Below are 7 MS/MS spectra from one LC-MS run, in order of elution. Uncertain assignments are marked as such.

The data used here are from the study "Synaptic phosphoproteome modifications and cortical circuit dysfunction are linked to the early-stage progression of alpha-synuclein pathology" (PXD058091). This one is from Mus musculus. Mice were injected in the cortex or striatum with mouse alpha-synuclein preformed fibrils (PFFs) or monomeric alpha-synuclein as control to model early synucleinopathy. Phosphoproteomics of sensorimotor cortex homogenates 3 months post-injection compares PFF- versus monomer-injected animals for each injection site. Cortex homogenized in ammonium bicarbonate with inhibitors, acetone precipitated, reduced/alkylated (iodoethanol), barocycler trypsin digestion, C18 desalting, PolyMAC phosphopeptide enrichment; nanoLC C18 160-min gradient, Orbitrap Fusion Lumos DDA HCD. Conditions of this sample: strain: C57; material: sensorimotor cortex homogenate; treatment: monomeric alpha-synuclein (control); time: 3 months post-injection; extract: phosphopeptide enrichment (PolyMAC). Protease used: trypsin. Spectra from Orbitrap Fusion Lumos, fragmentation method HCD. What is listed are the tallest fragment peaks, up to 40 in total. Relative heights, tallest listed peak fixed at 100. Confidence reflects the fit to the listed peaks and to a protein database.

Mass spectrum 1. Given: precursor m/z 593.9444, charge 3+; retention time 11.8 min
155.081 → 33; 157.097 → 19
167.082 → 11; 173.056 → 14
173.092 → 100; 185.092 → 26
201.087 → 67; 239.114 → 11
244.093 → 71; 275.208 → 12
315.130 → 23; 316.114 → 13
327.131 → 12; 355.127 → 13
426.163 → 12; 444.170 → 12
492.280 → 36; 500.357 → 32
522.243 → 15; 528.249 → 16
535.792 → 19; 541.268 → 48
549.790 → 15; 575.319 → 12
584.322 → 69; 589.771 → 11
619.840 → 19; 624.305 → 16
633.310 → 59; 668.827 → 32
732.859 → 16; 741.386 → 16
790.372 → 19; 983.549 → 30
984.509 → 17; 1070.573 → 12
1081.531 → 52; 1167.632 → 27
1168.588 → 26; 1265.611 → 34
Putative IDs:
1) AEDGAAPSPSSET(+79.97)PKKK | 70%
2) AEDGAAPSPSS(+79.97)ETPKKK | 20%
3) AEDGAAPSPS(+79.97)SETPKKK | 10%
The peaks do not settle the modification site.
Explained peaks for the leading candidate: [(157.097, "internal PS-CO"), (167.082, "internal PS-H2O"), (173.056, "internal DG"), (173.092, "a2"), (185.092, "internal PS"), (201.087, "b2"), (244.093, "internal DGA"), (275.208, "y2"), (315.130, "internal DGAA"), (316.114, "b3"), (355.127, "b4-H2O"), (426.163, "b5-H2O"), (444.170, "b5"), (492.280, "y9-H3PO4²⁺"), (500.357, "y4"), (535.792, "y10-H3PO4²⁺"), (541.268, "y9²⁺"), (584.322, "y11-H3PO4²⁺"), (619.840, "y12-H3PO4²⁺"), (624.305, "y11-H2O²⁺"), (633.310, "y11²⁺"), (668.827, "y12²⁺"), (732.859, "y14²⁺"), (741.386, "y15-H3PO4²⁺"), (790.372, "y15²⁺"), (983.549, "y9-H3PO4"), (1070.573, "y10-H3PO4"), (1081.531, "y9"), (1167.632, "y11-H3PO4"), (1265.611, "y11")]

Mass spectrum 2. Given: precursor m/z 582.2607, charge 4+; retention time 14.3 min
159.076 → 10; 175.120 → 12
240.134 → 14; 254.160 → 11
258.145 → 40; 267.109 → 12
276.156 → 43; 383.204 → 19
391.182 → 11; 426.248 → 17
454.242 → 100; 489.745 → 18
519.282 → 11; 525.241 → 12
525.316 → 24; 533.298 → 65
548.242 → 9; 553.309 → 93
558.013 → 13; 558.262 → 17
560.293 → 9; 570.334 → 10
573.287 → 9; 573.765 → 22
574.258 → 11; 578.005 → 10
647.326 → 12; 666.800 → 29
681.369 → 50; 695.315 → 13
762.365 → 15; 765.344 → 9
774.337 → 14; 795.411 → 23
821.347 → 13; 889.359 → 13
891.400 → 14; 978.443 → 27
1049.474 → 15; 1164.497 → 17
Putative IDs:
1) RPEAVQNTS(+79.97)VDASEDQKDEK | 90%
2) RPEAVQNT(+79.97)SVDASEDQKDEK | 10%
The peaks do not settle the modification site.
PTMs: phosphorylation on S9; Calculated mass: 2325.0122 Da
Explained peaks for the leading candidate: [(159.076, "internal AS"), (254.160, "b2"), (258.145, "y2-H2O"), (276.156, "y2"), (383.204, "b3"), (391.182, "y3"), (426.248, "a4"), (454.242, "b4"), (519.282, "y4"), (525.241, "y9²⁺"), (525.316, "a5"), (553.309, "b5"), (578.005, "parent-NH3⁴⁺"), (666.800, "y12-H3PO4²⁺"), (681.369, "b6"), (762.365, "y6"), (795.411, "b7"), (891.400, "y7"), (978.443, "y8"), (1049.474, "y9"), (1164.497, "y10")]

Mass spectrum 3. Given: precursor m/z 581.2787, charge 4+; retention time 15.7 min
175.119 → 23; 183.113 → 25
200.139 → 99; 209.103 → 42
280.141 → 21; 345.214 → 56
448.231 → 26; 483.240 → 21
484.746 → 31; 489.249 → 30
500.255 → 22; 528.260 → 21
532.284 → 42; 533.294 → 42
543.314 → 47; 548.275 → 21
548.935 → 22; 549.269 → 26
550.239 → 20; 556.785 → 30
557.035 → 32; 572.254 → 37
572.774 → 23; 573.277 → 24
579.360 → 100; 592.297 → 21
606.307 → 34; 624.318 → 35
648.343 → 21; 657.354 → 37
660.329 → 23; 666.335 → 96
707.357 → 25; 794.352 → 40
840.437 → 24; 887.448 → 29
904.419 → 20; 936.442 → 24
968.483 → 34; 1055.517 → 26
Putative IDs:
1) NLGS(+79.97)PPKSPTHASPQHTQTEK | 60%
2) NLGSPPKS(+79.97)PTHASPQHTQTEK | 25%
The peaks do not settle the modification site.
Explained peaks for the leading candidate: [(200.139, "a2"), (484.746, "y8²⁺"), (528.260, "y9²⁺"), (548.275, "b6-H3PO4"), (556.785, "parent-H3PO4⁴⁺"), (557.035, "parent-H3PO4⁴⁺ M+1"), (606.307, "y5"), (624.318, "y17³⁺"), (648.343, "internal PKSPTH"), (887.448, "y16²⁺"), (968.483, "y8"), (1055.517, "y9")]

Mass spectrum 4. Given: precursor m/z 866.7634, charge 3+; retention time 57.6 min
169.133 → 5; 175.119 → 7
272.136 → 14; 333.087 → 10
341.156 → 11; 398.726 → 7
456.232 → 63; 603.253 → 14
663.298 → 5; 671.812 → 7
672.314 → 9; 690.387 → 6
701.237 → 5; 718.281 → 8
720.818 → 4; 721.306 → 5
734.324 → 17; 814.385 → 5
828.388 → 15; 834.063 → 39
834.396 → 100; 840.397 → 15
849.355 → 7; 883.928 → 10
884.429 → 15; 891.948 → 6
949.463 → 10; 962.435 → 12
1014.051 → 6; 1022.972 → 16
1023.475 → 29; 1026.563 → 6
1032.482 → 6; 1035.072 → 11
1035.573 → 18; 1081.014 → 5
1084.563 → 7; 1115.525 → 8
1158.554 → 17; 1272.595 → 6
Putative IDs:
1) DGC(+57.02)VPVFQVRPTAPPT(+79.97)PSSRPPR | 65%
2) DGC(+57.02)VPVFQVRPT(+79.97)APPTPSSRPPR | 10%
3) DGC(+57.02)VPVFQVRPTAPPTPS(+79.97)SRPPR | 5%
The peaks do not settle the modification site.
Explained peaks for the leading candidate: [(175.119, "y1"), (333.087, "b3"), (398.726, "y7²⁺"), (672.314, "y12²⁺"), (1035.072, "y19-H3PO4²⁺"), (1035.573, "y19-H3PO4²⁺ M+1"), (1115.525, "b20²⁺"), (1158.554, "b10")]

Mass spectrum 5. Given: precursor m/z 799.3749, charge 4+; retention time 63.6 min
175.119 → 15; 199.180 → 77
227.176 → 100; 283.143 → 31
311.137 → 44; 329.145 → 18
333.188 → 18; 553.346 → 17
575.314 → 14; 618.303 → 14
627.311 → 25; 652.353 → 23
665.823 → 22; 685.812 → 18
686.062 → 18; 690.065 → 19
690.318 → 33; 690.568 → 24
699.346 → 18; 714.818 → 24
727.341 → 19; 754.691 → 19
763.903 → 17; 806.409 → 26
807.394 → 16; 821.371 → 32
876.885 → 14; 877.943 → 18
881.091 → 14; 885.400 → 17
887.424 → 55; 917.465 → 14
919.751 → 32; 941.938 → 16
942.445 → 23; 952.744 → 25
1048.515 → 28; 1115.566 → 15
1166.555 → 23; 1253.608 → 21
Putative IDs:
1) LLLPGSS(+79.97)PSS(+79.97)PEDEVKDREGEVTASHGLK | 30%
2) LLLPGS(+79.97)S(+79.97)PSSPEDEVKDREGEVTASHGLK | 10%
3) LLLPGS(+79.97)SPSS(+79.97)PEDEVKDREGEVTASHGLK | 5%
4) LLLPGSS(+79.97)PS(+79.97)SPEDEVKDREGEVTASHGLK | 5%
The peaks do not settle the modification site.
Explained peaks for the leading candidate: [(199.180, "a2"), (227.176, "b2"), (699.346, "y19³⁺"), (763.903, "y14²⁺"), (877.943, "y16²⁺"), (885.400, "b24³⁺"), (1048.515, "y19²⁺")]

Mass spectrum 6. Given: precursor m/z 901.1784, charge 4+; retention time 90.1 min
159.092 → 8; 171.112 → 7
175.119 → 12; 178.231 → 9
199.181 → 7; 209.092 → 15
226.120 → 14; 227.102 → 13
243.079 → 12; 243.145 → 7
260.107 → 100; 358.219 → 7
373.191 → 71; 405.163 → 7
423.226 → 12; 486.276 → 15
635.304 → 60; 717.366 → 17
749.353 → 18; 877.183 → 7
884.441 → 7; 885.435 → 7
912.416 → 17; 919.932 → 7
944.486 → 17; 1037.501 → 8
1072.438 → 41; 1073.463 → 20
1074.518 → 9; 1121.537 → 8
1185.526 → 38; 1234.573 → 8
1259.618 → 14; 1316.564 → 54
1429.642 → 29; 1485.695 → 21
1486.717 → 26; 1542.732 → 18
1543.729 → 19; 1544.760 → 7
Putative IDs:
1) NKGPS(+79.97)PVSSEGIKDFFSMKPEWENLNQSNVR | 45%
2) NKGPSPVSSEGIKDFFS(+79.97)MKPEWENLNQSNVR | 5%
3) NKGPSPVS(+79.97)SEGIKDFFSMKPEWENLNQSNVR | 5%
4) NKGPSPVSS(+79.97)EGIKDFFSMKPEWENLNQSNVR | 5%
The peaks do not settle the modification site.
Explained peaks for the leading candidate: [(159.092, "imm W"), (175.119, "y1"), (226.120, "b2-NH3"), (243.145, "b2"), (717.366, "y6"), (944.486, "y8"), (1259.618, "y10"), (1485.695, "y12")]

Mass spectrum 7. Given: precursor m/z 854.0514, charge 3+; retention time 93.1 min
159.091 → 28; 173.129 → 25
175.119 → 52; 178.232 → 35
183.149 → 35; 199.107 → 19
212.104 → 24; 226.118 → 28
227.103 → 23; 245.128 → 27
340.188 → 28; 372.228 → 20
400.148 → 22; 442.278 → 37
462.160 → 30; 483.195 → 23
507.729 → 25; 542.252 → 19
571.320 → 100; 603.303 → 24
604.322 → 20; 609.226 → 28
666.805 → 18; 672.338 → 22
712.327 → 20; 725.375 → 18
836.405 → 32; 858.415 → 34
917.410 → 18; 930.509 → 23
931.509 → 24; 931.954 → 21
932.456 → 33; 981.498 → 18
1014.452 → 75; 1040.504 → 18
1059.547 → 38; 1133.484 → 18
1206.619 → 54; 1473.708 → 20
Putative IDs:
1) S(+79.97)ASGDTVFWGEHFEFNNLPAVR | 60%
2) SAS(+79.97)GDTVFWGEHFEFNNLPAVR | 25%
The peaks do not settle the modification site.
Explained peaks for the leading candidate: [(159.091, "imm W"), (175.119, "y1"), (400.148, "b5-H3PO4"), (442.278, "y4"), (672.338, "y11²⁺"), (858.415, "y14²⁺"), (930.509, "y8"), (931.509, "y8 M+1"), (931.954, "y15²⁺"), (932.456, "y15²⁺ M+1"), (981.498, "y16²⁺"), (1059.547, "y9"), (1206.619, "y10")]